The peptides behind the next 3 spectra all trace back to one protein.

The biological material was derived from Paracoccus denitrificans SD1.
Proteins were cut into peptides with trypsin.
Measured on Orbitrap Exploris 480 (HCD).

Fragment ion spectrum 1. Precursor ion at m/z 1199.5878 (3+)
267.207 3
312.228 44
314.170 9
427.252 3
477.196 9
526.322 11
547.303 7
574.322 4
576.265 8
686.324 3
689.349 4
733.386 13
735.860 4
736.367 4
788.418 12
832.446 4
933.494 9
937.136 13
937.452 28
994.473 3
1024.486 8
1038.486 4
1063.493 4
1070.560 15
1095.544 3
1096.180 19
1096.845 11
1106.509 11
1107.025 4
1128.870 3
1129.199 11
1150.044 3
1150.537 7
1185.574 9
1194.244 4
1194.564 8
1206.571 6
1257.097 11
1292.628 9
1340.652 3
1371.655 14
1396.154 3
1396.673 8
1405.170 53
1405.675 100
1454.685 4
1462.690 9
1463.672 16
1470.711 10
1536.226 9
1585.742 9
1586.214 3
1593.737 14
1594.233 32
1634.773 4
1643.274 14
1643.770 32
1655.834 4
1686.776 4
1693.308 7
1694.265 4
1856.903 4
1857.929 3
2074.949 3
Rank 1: VLVVDFDPQATLSHSMGLTDVGEDHTVWGIMAR
Confidence in the match: firm, 99%
Ion assignments:
312.228  b3
314.170  int(VVD)
427.252  int(LVVD)
477.196  int(VDFD)
526.322  b5
547.303  y5
686.324  y12^2
733.386  y6
735.860  y13^2
736.367  y13^2 isotope
788.418  b7
832.446  y7
933.494  y8
994.473  y18^2
1070.560  y9
1106.509  y20^2
1128.870  y31^3
1129.199  y31^3 isotope
1150.044  y21^2
1150.537  y21^2 isotope
1185.574  y10
1206.571  b23^2
1257.097  y23^2
1292.628  y24^2
1371.655  y12
1396.154  y26-18^2
1396.673  y26-17^2
1405.170  y26^2
1405.675  y26^2 isotope
1462.690  y27^2
1470.711  y13
1536.226  y28^2
1585.742  y14
1593.737  y29^2
1594.233  y29^2 isotope
1634.773  y30-17^2
1643.274  y30^2
1643.770  y30^2 isotope
1686.776  y15
1856.903  y17
2074.949  y19

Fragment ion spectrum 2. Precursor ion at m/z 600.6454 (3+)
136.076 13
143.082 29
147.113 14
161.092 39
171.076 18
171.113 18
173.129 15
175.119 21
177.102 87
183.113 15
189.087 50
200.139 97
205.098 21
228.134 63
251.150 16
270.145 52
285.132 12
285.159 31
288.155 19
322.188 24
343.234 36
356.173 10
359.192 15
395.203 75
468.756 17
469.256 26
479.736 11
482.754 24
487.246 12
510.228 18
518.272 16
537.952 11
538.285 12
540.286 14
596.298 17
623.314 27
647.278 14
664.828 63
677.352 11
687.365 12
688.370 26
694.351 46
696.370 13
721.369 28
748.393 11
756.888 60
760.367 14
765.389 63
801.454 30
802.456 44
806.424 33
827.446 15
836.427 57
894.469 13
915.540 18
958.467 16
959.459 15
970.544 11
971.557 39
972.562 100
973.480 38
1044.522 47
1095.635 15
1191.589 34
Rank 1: STVALHFAHAAALDGYR
Confidence in the match: firm, 99%
Ion assignments:
136.076  immonium Y
143.082  int(AA)
161.092  a2
171.076  b2-18
171.113  int(VA)
175.119  y1
189.087  b2
251.150  int(LH)
270.145  b3-18
285.132  int(HF)
288.155  b3
322.188  int(ALH)
356.173  int(HFA)
359.192  b4
395.203  y3
469.256  int(ALHF)
482.754  b9^2
487.246  y9^2
510.228  y4
518.272  b10^2
537.952  y15^3
538.285  y15^3 isotope
596.298  y11^2
623.314  y5
664.828  y12^2
694.351  y6
721.369  y13^2
756.888  y14^2
765.389  y7
806.424  y15^2
827.446  b8
836.427  y8
973.480  y9
1044.522  y10
1191.589  y11

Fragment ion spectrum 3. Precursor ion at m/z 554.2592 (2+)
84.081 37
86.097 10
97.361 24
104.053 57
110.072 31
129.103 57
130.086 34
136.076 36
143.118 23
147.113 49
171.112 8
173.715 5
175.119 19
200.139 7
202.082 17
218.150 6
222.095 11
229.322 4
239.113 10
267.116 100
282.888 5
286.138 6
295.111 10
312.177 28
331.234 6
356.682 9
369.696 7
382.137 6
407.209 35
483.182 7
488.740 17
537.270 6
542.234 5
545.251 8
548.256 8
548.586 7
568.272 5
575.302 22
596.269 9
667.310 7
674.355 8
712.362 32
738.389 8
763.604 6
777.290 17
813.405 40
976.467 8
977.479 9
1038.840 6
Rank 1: MYTHEDLAK
Confidence in the match: firm, 99%
Ion assignments:
84.081  immonium K-17
86.097  immonium L/I
104.053  immonium M
110.072  immonium H
129.103  y1-18
130.086  y1-17
136.076  immonium Y
147.113  y1
200.139  y2-18
218.150  y2
239.113  int(TH)
295.111  b2
331.234  y3
356.682  y6^2
382.137  int(HED)
407.209  y7^2
483.182  int(THED)
488.740  y8^2
545.251  prec-18^2
575.302  y5
712.362  y6
777.290  b6
813.405  y7
976.467  y8

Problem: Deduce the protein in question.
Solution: Cobyrinic acid a,c-diamide synthase (Pden_2913, A1B653).

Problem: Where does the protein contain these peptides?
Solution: MYTHEDLAK (1-9), STVALHFAHAAALDGYR (122-138), VLVVDFDPQATLSHSMGLTDVGEDHTVWGIMAR (139-171).

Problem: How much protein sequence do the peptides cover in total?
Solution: 59 out of 434 residues (14%).